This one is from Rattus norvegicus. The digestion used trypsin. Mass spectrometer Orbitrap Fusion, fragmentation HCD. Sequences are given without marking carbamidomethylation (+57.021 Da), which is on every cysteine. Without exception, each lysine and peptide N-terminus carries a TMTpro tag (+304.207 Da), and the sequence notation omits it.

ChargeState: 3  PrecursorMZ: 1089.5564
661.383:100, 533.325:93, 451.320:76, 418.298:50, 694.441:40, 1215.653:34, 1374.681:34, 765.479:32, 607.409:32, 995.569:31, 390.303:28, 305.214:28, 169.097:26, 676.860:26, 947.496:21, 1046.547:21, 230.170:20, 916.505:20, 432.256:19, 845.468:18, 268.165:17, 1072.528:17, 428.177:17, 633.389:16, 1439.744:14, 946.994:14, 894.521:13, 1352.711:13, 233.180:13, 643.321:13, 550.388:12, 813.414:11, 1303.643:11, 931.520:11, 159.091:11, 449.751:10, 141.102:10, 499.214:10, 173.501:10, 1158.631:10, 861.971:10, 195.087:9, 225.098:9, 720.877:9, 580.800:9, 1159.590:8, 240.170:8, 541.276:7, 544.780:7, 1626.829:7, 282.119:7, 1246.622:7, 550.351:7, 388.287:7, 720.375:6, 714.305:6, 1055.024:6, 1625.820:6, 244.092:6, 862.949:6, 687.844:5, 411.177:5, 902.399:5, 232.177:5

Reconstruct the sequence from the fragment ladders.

Precursor m/z 1089.5564, charge 3+, neutral mass 3265.647 Da.

From a start of water plus a proton (19.018), the y ions read from the C-terminal end:
y1 451.320: +432.302 = K(+304.21)
y2 550.388: +99.068 = V
y3 607.409: +57.021 = G
y4 694.441: +87.032 = S
y5 765.479: +71.038 = A
y6 894.521: +129.042 = E
y7 995.569: +101.048 = T
y8 1158.631: +163.062 = Y
y9 1215.653: +57.022 = G
y10 1352.711: +137.058 = H
y11 1439.744: +87.033 = S
y12 1625.820: +186.076 = W
Beyond the last y ion, up to the whole peptide (MH+): 1640.83 = an open gap

Start at 1.007 (a proton) and follow the b series from the N-terminus:
b1 418.298: +417.291 = L/I with the terminal +304.21
b2 533.325: +115.027 = D
b3 661.383: +128.058 = Q
b5 845.468: +184.085 = possibly P + S (order not shown)
b6 916.505: +71.037 = A
b? 1159.590: +243.085 = possibly D + Q, or E + N, or G + W (order not shown)
b? 1246.622: +87.032 = S
b? 1303.643: +57.021 = G
b? 1374.681: +71.038 = A

Across the two ladders, b 1374.681 to the complement of y 1625.820: 267.16 = an open gap

Result: LDQ[184.085 Da]A[243.085 Da]SGA[267.16 Da]WSHGYTEASGVK, incomplete where a mass is shown. L stands for leucine or isoleucine, which have the same mass.

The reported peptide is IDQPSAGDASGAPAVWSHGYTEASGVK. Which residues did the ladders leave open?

184.085: PS, 184.085 by calculation
243.085: GDA, 243.086 by calculation
267.16: PAV, 267.158 by calculation
Its calculated mass is 3265.650 Da, and the precursor gives 3265.647.

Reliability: very strong
Fragment annotation:
b3	661.383
b2	533.325
y1	451.320
b1	418.298
y4	694.441
y9	1215.653
b12	1374.681
y5	765.479
y3	607.409
y7	995.569
a1	390.303
intact tag	305.214
internal-AP	169.097
y10^2+	676.860
y15^2+ M+1	947.496
b6	916.505
b5	845.468
internal-PAV	268.165
internal-DQPS	428.177
a3	633.389
y11	1439.744
y15^2+	946.994
y6	894.521
y10	1352.711
y2	550.388
y12^2+	813.414
b11	1303.643
W immonium	159.091
internal-AP-28	141.102
internal-PSAGDA	499.214
y8	1158.631
internal-HG	195.087
internal-SH	225.098
y11^2+ M+1	720.877
b9	1159.590
internal-PAVWS	541.276
y12 M+1	1626.829
internal-SHG	282.119
b10	1246.622
y11^2+	720.375
b19^2+	1055.024
y12	1625.820
internal-DQ	244.092
y13^2+	862.949
internal-WSH	411.177